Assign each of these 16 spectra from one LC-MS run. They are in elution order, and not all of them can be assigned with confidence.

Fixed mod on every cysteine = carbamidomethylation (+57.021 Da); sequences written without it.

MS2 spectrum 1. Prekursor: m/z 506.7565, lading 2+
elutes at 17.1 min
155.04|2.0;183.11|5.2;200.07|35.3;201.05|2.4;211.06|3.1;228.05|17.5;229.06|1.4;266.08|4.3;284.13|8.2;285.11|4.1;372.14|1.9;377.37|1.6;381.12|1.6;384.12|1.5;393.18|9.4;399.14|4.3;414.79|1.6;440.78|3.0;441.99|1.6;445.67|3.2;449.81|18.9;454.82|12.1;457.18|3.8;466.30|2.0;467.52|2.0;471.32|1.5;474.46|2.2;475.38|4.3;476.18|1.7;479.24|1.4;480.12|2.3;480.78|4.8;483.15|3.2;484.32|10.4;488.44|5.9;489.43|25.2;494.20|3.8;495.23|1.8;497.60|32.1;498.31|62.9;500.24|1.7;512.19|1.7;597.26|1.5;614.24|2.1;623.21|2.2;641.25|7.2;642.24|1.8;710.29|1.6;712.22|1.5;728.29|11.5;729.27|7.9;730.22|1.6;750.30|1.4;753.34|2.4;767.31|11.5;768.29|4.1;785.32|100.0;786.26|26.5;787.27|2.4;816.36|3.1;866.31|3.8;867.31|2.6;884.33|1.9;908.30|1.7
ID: NLGSEIDHK
Probability: 99%
Ion assignments:
* 284.13 = y2+
* 399.14 = y3+
* 641.25 = y5+
* 728.29 = y6+
* 785.32 = y7+
* 393.18 = y7++
* 449.81 = y8++
* 228.05 = b2+
* 285.11 = b3+
* 372.14 = b4+
* 614.24 = b6+
* 729.27 = b7+
* 866.31 = b8+
* 266.08 = y2-H2O+
* 494.20 = y4-H2O+
* 623.21 = y5-H2O+
* 767.31 = y7-H2O+
* 211.06 = b2-NH3+
* 483.15 = b5-H2O+
* 200.07 = a2+
* 497.60 = parent-H2O++
* 642.24 = y5+ isotope
* 730.22 = b7+ isotope
* 786.26 = y7+ isotope
* 867.31 = b8+ isotope

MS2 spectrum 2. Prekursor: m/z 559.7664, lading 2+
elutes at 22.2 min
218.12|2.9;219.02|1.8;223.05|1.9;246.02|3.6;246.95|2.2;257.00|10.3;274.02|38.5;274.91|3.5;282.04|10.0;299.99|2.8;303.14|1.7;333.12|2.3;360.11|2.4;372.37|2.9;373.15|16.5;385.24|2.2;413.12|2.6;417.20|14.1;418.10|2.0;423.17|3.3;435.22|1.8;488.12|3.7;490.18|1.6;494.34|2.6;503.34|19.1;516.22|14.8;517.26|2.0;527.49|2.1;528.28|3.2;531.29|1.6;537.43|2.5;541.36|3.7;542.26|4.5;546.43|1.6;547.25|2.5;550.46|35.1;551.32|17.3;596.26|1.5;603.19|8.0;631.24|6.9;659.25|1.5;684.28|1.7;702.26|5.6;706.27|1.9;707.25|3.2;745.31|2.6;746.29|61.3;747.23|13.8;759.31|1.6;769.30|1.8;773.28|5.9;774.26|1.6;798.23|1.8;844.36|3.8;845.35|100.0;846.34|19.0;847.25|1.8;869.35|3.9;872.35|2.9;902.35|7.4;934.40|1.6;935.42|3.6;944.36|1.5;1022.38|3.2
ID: LCVN(+0.98)DVGGQR
Probability: 99%
Ion assignments:
* 303.14 = y2+
* 360.11 = y3+
* 417.20 = y4+
* 516.22 = y5+
* 631.24 = y6+
* 746.29 = y7+
* 845.35 = y8+
* 423.17 = y8++
* 503.34 = y9++
* 274.02 = b2+
* 373.15 = b3+
* 488.12 = b4+
* 603.19 = b5+
* 702.26 = b6+
* 759.31 = b7+
* 944.36 = b9+
* 257.00 = b2-NH3+
* 684.28 = b6-H2O+
* 246.02 = a2+
* 550.46 = parent-H2O++
* 418.10 = y4+ isotope
* 517.26 = y5+ isotope
* 747.23 = y7+ isotope
* 846.34 = y8+ isotope

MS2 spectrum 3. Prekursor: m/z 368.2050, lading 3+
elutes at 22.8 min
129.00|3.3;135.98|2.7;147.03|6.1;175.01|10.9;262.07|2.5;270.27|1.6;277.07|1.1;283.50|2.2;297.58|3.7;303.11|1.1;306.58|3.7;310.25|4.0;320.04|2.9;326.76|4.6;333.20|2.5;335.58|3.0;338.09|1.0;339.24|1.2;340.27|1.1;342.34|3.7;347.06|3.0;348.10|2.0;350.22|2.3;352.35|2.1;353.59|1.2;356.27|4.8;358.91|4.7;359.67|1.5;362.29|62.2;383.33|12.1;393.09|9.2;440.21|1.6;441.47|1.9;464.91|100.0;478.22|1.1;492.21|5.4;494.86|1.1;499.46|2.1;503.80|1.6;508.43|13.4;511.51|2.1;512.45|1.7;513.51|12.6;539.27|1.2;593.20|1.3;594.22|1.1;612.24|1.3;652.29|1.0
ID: SSYLLVHQR
Probability: 99%
Ion assignments:
* 326.76 = y5++
* 383.33 = y6++
* 508.43 = y8++
* 320.04 = b3-H2O+
* 147.03 = a2+
* 175.01 = b2+ or y1+
* 464.91 = y7++ or b8++
* 362.29 = parent-H2O+++
* 135.98 = imm(Y)

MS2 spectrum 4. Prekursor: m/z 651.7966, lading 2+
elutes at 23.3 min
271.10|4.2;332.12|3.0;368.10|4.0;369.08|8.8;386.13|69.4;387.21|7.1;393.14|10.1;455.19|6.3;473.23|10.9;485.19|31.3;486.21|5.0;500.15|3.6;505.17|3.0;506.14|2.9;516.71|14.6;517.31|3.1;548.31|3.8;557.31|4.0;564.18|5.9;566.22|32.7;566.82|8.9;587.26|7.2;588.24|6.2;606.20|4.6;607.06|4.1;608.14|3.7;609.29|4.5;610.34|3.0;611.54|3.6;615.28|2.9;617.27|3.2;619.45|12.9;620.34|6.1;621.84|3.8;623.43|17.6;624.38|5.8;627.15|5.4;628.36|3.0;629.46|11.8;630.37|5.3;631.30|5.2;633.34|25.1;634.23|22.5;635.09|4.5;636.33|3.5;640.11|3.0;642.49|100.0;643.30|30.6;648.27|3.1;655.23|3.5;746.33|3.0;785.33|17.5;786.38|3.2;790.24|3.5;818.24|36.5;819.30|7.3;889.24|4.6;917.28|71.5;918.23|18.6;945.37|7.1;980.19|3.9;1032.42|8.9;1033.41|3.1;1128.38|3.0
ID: (+42.01)-EVSCHYVPNR
Probability: 85%
Ion assignments:
* 386.13 = y3+
* 485.19 = y4+
* 648.27 = y5+
* 785.33 = y6+
* 393.14 = y6++
* 945.37 = y7+
* 473.23 = y7++
* 1032.42 = y8+
* 516.71 = y8++
* 566.22 = y9++
* 655.23 = b5+
* 818.24 = b6+
* 917.28 = b7+
* 1128.38 = b9+
* 368.10 = y3-H2O+
* 369.08 = y3-NH3+
* 500.15 = b4-H2O+
* 627.15 = a5+
* 790.24 = a6+
* 642.49 = parent-H2O++
* 387.21 = y3+ isotope
* 486.21 = y4+ isotope
* 786.38 = y6+ isotope
* 819.30 = b6+ isotope
* 918.23 = b7+ isotope
* 1033.41 = y8+ isotope

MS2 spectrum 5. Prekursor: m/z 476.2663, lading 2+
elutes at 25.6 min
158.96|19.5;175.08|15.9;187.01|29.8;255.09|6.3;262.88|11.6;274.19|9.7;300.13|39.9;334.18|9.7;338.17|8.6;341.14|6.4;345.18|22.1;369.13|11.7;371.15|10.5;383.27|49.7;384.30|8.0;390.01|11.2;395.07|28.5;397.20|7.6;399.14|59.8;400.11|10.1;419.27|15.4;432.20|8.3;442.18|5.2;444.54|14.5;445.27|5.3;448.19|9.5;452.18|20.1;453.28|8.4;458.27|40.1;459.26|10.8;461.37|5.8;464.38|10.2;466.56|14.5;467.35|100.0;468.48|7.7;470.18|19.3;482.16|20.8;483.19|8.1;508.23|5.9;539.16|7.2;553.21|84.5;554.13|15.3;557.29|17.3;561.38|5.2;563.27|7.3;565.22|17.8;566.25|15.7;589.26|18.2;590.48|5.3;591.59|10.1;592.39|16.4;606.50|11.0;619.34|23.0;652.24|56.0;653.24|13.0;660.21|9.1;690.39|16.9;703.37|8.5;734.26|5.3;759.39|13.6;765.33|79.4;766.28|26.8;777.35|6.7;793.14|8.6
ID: SVLVASGYR
Probability: 99%
Ion assignments:
* 175.08 = y1+
* 338.17 = y2+
* 395.07 = y3+
* 482.16 = y4+
* 553.21 = y5+
* 652.24 = y6+
* 765.33 = y7+
* 383.27 = y7++
* 187.01 = b2+
* 300.13 = b3+
* 399.14 = b4+
* 470.18 = b5+
* 557.29 = b6+
* 777.35 = b8+
* 452.18 = b5-H2O+
* 539.16 = b6-H2O+
* 759.39 = b8-H2O+
* 158.96 = a2+
* 442.18 = a5+
* 467.35 = parent-H2O++
* 400.11 = b4+ isotope
* 453.28 = b5-H2O+ isotope
* 483.19 = y4+ isotope
* 554.13 = y5+ isotope
* 653.24 = y6+ isotope
* 766.28 = y7+ isotope

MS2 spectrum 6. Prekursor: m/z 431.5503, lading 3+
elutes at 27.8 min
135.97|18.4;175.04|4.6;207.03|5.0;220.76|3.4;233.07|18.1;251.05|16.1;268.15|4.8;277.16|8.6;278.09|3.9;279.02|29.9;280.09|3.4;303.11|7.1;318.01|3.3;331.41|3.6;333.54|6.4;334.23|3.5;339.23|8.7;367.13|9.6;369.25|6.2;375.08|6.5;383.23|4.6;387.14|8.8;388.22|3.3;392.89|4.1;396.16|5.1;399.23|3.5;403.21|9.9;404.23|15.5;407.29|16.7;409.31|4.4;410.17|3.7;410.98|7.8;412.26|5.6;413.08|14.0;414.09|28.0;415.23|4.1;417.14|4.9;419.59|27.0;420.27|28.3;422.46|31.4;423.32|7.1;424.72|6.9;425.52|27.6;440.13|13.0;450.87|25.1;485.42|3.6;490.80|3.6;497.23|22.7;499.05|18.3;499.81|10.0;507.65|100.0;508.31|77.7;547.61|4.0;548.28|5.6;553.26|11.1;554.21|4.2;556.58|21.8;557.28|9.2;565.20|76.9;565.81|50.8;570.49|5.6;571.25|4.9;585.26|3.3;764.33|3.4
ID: YN(+0.98)NSFILHQR
Probability: 80%
Could also be: YNN(+0.98)SFILHQR (15%)
The fragments leave the site open.
Ion assignments (top candidate):
* 175.04 = y1+
* 303.11 = y2+
* 440.13 = y3+
* 553.26 = y4+
* 277.16 = y4++
* 407.29 = y6++
* 450.87 = y7++
* 507.65 = y8++
* 565.20 = y9++
* 279.02 = b2+
* 375.08 = b3-H2O+
* 251.05 = a2+
* 425.52 = parent-H2O+++
* 135.97 = imm(Y)
* 554.21 = y4+ isotope

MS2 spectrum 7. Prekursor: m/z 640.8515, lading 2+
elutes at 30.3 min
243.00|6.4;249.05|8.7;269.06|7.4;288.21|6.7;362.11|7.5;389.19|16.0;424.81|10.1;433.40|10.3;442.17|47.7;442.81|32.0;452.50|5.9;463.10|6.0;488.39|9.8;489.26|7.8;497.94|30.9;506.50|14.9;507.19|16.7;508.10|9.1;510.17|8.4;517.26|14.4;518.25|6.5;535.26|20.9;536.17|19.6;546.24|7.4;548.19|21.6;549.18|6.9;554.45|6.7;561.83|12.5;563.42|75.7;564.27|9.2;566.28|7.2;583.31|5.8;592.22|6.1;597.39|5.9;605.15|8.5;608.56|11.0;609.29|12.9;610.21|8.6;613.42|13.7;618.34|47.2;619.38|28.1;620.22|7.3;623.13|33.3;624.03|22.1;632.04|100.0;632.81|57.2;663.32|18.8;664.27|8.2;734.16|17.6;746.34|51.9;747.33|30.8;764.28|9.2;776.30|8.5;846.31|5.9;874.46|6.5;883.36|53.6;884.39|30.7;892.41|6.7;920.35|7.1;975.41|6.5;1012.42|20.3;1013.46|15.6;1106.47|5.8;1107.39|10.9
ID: (+42.01)-IIEHQTQTLR
Probability: 85%
Ion assignments:
* 288.21 = y2+
* 389.19 = y3+
* 618.34 = y5+
* 746.34 = y6+
* 883.36 = y7+
* 442.17 = y7++
* 1012.42 = y8+
* 563.42 = y9++
* 269.06 = b2+
* 535.26 = b4+
* 663.32 = b5+
* 764.28 = b6+
* 892.41 = b7+
* 1106.47 = b9+
* 874.46 = b7-H2O+
* 975.41 = b8-H2O+
* 507.19 = a4+ or y8++
* 517.26 = y4+ or b4-H2O+
* 632.04 = parent-H2O++
* 664.27 = b5+ isotope
* 747.33 = y6+ isotope
* 884.39 = y7+ isotope
* 1013.46 = y8+ isotope

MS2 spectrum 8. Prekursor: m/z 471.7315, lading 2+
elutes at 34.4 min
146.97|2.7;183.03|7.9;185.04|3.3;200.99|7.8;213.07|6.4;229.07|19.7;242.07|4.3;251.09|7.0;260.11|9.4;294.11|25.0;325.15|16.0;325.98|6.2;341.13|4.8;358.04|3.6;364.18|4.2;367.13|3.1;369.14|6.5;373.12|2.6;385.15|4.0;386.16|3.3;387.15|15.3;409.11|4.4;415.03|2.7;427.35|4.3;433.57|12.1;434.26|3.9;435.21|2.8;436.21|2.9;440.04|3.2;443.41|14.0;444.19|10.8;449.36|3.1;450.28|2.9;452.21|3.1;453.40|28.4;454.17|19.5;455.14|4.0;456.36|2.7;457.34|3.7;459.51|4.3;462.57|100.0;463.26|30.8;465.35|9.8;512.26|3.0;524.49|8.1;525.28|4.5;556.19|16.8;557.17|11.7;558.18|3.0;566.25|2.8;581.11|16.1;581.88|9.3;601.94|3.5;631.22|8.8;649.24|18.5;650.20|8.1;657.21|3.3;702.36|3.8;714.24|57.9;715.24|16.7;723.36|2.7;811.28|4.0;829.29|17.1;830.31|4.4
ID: IDGTFDFK
Probability: 99%
Ion assignments:
* 146.97 = y1+
* 294.11 = y2+
* 409.11 = y3+
* 556.19 = y4+
* 657.21 = y5+
* 714.24 = y6+
* 829.29 = y7+
* 229.07 = b2+
* 387.15 = b4+
* 649.24 = b6+
* 811.28 = y7-H2O+
* 369.14 = b4-H2O+
* 631.22 = b6-H2O+
* 200.99 = a2+
* 462.57 = parent-H2O++
* 650.20 = b6+ isotope
* 715.24 = y6+ isotope
* 830.31 = y7+ isotope

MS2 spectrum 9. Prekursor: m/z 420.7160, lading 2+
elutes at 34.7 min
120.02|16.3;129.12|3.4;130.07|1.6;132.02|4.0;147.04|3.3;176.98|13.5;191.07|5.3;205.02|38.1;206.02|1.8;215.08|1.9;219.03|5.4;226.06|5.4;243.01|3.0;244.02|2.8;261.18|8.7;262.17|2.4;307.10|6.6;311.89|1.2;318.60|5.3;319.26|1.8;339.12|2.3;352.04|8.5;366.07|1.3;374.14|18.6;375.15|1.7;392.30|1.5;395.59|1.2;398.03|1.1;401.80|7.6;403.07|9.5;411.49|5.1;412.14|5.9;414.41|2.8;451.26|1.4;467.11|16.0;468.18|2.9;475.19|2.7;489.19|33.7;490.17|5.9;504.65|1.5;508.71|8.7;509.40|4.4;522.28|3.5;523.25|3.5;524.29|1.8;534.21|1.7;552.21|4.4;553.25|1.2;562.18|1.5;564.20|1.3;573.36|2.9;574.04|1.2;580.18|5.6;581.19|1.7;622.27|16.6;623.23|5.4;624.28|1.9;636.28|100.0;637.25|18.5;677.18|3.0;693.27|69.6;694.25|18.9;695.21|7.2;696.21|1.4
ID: FGFDINK
Probability: 99%
Ion assignments:
* 147.04 = y1+
* 261.18 = y2+
* 374.14 = y3+
* 489.19 = y4+
* 636.28 = y5+
* 318.60 = y5++
* 693.27 = y6+
* 205.02 = b2+
* 352.04 = b3+
* 467.11 = b4+
* 580.18 = b5+
* 129.12 = y1-H2O+
* 243.01 = y2-H2O+
* 677.18 = b6-NH3+
* 176.98 = a2+
* 552.21 = a5+
* 375.15 = y3+ isotope
* 468.18 = b4+ isotope
* 490.17 = y4+ isotope
* 581.19 = b5+ isotope
* 637.25 = y5+ isotope

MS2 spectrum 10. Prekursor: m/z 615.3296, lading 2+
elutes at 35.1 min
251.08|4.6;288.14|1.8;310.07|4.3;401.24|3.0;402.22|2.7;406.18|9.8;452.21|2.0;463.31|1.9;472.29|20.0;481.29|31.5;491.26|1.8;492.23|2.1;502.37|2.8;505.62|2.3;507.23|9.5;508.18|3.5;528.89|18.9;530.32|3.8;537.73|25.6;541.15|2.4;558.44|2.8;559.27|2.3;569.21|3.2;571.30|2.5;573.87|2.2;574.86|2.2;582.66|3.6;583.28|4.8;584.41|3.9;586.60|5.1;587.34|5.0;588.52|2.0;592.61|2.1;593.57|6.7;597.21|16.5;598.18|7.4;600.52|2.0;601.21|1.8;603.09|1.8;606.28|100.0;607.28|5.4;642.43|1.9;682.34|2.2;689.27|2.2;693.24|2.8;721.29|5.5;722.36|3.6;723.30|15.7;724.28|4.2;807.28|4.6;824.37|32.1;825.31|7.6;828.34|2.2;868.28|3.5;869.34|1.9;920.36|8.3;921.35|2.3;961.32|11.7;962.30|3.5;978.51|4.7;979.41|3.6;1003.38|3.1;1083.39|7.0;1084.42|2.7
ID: (+42.01)-ILHTGENLYK
Probability: 40%
Could also be: (+42.01)-IIHTGENLYK (40%)
Mass alone cannot separate the I and L versions.
Ion assignments (top candidate):
* 310.07 = y2+
* 723.30 = y6+
* 824.37 = y7+
* 961.32 = y8+
* 481.29 = y8++
* 537.73 = y9++
* 406.18 = b3+
* 507.23 = b4+
* 693.24 = b6+
* 920.36 = b8+
* 1083.39 = b9+
* 472.29 = y8-H2O++
* 528.89 = y9-H2O++
* 251.08 = b2-H2O+
* 606.28 = parent-H2O++
* 508.18 = b4+ isotope
* 724.28 = y6+ isotope
* 825.31 = y7+ isotope
* 921.35 = b8+ isotope
* 962.30 = y8+ isotope
* 1084.42 = b9+ isotope

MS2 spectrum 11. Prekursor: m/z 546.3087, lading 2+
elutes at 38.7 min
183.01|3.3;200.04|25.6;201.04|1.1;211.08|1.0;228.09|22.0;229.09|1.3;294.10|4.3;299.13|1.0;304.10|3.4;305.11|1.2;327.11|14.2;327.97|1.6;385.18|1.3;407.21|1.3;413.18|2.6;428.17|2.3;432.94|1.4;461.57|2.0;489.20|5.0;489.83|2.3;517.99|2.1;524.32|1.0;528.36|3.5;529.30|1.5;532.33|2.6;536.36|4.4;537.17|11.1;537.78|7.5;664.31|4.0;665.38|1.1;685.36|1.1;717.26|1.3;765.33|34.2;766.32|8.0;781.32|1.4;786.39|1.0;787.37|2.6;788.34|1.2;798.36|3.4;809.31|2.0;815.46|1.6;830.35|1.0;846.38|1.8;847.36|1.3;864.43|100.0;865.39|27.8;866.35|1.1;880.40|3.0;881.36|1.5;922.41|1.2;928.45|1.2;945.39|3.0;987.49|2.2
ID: NIVTQEIFK
Probability: 99%
Ion assignments:
* 294.10 = y2+
* 536.36 = y4+
* 664.31 = y5+
* 765.33 = y6+
* 864.43 = y7+
* 489.20 = y8++
* 228.09 = b2+
* 327.11 = b3+
* 428.17 = b4+
* 798.36 = b7+
* 945.39 = b8+
* 200.04 = a2+
* 537.17 = parent-H2O++
* 665.38 = y5+ isotope
* 766.32 = y6+ isotope
* 865.39 = y7+ isotope

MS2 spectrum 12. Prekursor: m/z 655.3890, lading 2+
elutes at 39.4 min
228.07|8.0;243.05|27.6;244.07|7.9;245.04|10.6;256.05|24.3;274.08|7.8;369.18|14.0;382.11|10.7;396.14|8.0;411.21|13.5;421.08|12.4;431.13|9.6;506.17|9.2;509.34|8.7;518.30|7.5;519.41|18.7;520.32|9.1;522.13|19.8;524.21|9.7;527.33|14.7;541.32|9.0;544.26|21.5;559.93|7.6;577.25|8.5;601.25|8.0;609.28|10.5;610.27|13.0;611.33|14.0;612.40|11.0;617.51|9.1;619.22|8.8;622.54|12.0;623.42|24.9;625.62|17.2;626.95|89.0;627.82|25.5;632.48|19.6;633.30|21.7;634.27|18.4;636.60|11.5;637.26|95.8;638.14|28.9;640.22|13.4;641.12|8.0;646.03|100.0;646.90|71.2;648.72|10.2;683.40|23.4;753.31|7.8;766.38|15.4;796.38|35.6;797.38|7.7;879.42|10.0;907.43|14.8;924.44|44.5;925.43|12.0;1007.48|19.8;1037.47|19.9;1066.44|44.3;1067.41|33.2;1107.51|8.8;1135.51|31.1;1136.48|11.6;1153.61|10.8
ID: (+42.01)-NVLQLRLQQR
Probability: 85%
Ion assignments:
* 431.13 = y3+
* 544.26 = y4+
* 1153.61 = y9+
* 577.25 = y9++
* 256.05 = b2+
* 369.18 = b3+
* 610.27 = b5+
* 766.38 = b6+
* 879.42 = b7+
* 1007.48 = b8+
* 1135.51 = b9+
* 796.38 = y6-NH3+
* 924.44 = y7-NH3+
* 228.07 = a2+
* 646.03 = parent-H2O++
* 797.38 = y6-NH3+ isotope
* 925.43 = y7-NH3+ isotope
* 1136.48 = b9+ isotope

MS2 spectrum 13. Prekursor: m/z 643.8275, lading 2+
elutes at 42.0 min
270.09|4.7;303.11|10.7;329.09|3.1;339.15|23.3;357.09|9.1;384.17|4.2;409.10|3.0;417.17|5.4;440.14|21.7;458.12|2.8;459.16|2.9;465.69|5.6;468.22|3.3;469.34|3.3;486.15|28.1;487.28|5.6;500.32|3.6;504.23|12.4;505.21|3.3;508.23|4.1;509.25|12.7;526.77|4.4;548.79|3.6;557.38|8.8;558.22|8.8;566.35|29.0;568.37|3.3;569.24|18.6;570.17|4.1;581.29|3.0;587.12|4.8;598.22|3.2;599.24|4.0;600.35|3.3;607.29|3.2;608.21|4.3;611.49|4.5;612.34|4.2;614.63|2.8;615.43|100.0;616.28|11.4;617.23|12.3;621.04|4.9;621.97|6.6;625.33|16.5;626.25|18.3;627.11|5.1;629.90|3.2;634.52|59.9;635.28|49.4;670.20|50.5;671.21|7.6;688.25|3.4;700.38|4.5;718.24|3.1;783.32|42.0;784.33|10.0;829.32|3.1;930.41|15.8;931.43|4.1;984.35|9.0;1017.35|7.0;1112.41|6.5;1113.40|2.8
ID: (+42.01)-LNSFLTEHQR
Probability: 90%
Ion assignments:
* 303.11 = y2+
* 440.14 = y3+
* 569.24 = y4+
* 670.20 = y5+
* 783.32 = y6+
* 930.41 = y7+
* 465.69 = y7++
* 1017.35 = y8+
* 509.25 = y8++
* 566.35 = y9++
* 270.09 = b2+
* 357.09 = b3+
* 504.23 = b4+
* 617.23 = b5+
* 718.24 = b6+
* 984.35 = b8+
* 1112.41 = b9+
* 339.15 = b3-H2O+
* 486.15 = b4-H2O+
* 599.24 = b5-H2O+
* 829.32 = b7-H2O+
* 329.09 = a3+
* 634.52 = parent-H2O++
* 505.21 = b4+ isotope
* 570.17 = y4+ isotope
* 671.21 = y5+ isotope
* 784.33 = y6+ isotope
* 931.43 = y7+ isotope

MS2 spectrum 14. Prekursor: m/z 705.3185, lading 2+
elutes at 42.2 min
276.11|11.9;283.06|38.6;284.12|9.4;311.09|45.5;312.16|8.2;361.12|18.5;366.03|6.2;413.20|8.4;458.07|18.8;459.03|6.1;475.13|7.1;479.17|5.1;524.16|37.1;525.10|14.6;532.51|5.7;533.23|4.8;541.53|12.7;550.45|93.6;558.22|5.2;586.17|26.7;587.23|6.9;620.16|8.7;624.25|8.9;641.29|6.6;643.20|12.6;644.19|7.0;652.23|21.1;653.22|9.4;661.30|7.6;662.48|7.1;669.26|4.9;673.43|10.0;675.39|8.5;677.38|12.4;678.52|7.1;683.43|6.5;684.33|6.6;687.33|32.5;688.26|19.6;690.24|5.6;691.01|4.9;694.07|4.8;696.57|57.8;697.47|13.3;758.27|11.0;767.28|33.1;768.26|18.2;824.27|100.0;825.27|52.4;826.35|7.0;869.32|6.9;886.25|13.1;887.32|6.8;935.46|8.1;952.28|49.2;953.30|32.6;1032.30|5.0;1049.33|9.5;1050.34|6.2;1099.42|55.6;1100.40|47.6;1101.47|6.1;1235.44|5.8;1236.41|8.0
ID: YFFQGN(+0.98)QYWR
Probability: 95%
Ion assignments:
* 361.12 = y2+
* 524.16 = y3+
* 652.23 = y4+
* 767.28 = y5+
* 824.27 = y6+
* 952.28 = y7+
* 1099.42 = y8+
* 550.45 = y8++
* 311.09 = b2+
* 458.07 = b3+
* 586.17 = b4+
* 643.20 = b5+
* 758.27 = b6+
* 886.25 = b7+
* 1049.33 = b8+
* 1235.44 = b9+
* 869.32 = b7-NH3+
* 1032.30 = b8-NH3+
* 283.06 = a2+
* 558.22 = a4+
* 696.57 = parent-H2O++
* 459.03 = b3+ isotope
* 525.10 = y3+ isotope
* 587.23 = b4+ isotope
* 644.19 = b5+ isotope
* 653.22 = y4+ isotope
* 768.26 = y5+ isotope
* 825.27 = y6+ isotope
* 887.32 = b7+ isotope
* 953.30 = y7+ isotope
* 1050.34 = b8+ isotope
* 1100.40 = y8+ isotope

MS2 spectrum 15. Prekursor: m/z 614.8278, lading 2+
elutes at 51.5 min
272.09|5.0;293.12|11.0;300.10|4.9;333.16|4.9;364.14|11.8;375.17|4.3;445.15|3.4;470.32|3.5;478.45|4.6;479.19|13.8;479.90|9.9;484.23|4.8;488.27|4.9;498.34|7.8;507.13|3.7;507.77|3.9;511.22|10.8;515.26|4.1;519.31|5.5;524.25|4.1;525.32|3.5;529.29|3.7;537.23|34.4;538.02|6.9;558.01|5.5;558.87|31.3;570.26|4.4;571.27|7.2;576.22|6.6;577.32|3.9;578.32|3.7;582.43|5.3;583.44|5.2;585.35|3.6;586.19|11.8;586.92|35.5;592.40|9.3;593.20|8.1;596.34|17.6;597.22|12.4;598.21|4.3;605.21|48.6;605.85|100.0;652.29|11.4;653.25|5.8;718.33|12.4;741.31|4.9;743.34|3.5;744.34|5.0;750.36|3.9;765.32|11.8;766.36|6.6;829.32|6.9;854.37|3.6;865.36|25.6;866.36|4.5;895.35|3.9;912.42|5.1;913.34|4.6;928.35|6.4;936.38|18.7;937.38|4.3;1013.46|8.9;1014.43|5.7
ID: (+42.01)-IHAFVMLAER
Probability: 85%
Ion assignments:
* 375.17 = y3+
* 488.27 = y4+
* 718.33 = y6+
* 865.36 = y7+
* 936.38 = y8+
* 537.23 = y9++
* 293.12 = b2+
* 364.14 = b3+
* 511.22 = b4+
* 741.31 = b6+
* 854.37 = b7+
* 470.32 = y4-H2O+
* 592.40 = b5-H2O+
* 605.85 = parent-H2O++
* 866.36 = y7+ isotope
* 937.38 = y8+ isotope

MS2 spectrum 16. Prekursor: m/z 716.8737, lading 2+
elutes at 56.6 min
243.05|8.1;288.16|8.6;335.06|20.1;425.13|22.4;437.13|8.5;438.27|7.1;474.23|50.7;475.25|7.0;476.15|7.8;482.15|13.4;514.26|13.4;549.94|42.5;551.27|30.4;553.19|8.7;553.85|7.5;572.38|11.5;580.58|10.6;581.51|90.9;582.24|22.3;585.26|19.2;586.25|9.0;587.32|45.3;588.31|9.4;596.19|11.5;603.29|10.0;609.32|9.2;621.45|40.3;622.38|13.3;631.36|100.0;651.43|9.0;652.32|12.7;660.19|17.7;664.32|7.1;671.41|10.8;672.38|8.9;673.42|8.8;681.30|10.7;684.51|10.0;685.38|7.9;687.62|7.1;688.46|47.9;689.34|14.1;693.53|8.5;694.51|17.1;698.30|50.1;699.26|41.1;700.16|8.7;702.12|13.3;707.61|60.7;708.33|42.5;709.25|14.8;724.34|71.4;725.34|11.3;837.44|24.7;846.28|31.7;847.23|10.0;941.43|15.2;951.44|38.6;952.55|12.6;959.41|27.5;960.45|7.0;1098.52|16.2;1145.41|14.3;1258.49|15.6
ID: (+42.01)-EYFNIHLWLR
Probability: 85%
Ion assignments:
* 288.16 = y2+
* 474.23 = y3+
* 587.32 = y4+
* 724.34 = y5+
* 837.44 = y6+
* 951.44 = y7+
* 476.15 = y7++
* 1098.52 = y8+
* 549.94 = y8++
* 631.36 = y9++
* 335.06 = b2+
* 482.15 = b3+
* 596.19 = b4+
* 846.28 = b6+
* 959.41 = b7+
* 1145.41 = b8+
* 1258.49 = b9+
* 941.43 = b7-H2O+
* 681.30 = a5+
* 707.61 = parent-H2O++
* 475.25 = y3+ isotope
* 588.31 = y4+ isotope
* 725.34 = y5+ isotope
* 847.23 = b6+ isotope
* 952.55 = y7+ isotope
* 960.45 = b7+ isotope

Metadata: Experimental condition: run type: standard; material: synthetic tryptic peptide pool. Recorded with CID fragmentation (instrument: Orbitrap Fusion ETD). Fragment tolerance: 0.5 m/z. The peptides are synthetic standards.